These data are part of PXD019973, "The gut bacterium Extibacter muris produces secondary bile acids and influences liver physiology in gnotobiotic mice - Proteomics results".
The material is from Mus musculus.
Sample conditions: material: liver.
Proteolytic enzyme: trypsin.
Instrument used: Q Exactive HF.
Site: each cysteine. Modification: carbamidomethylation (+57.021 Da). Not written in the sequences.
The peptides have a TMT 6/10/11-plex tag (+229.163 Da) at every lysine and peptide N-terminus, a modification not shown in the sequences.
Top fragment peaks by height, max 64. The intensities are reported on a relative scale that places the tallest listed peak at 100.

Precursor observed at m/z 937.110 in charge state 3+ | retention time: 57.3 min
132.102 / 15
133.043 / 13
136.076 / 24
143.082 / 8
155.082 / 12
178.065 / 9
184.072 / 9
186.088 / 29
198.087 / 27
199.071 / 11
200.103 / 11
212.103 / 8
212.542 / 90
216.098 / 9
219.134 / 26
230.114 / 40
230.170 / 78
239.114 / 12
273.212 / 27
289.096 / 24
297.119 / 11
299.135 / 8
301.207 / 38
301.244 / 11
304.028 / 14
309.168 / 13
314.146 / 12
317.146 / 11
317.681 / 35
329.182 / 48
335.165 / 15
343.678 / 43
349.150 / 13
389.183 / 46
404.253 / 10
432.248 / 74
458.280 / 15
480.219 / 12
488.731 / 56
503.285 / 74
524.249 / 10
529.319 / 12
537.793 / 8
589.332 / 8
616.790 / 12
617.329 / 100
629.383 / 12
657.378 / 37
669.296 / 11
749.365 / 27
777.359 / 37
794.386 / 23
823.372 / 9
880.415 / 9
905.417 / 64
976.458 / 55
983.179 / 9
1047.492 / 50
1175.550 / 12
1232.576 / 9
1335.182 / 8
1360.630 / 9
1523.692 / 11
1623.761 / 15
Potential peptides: {"AMANCQAAQGQYVHTGSSGAAATQSL": "99%"}
Molecular formula: C112[13C]4H186N35[15N]O41S2
Cleavages seen: 15 of 25
Termini: one end was not made by the enzyme
Stretches of unproven order: V13-H14, T15-Q24
Explained peaks: b4 (617.329), cleaved tag (230.170), b2 (432.248), b3 (503.285), b6 (905.417), b7 (976.458), b8 (1047.492), y3-H2O (329.182), internal TQ (230.114), b1 (301.207), b5 (777.359), internal AN (186.088), a1 (273.212), internal QS-H2O (198.087), a5 (749.365), y2 (219.134), immonium Y (136.076), internal CQ (289.096), y1 (132.102), immonium C(cam) (133.043), internal GQY (349.150), b9 (1175.550), internal HT (239.114), internal QGQ (314.146), internal QA (200.103), b12 (1523.692), internal TQS (317.146), a2 (404.253), internal QS (216.098), b11 (1360.630), b14(2+) (880.415), b10 (1232.576), internal AA (143.082), a4 (589.332), internal TQS-H2O (299.135), internal TQ-H2O (212.103)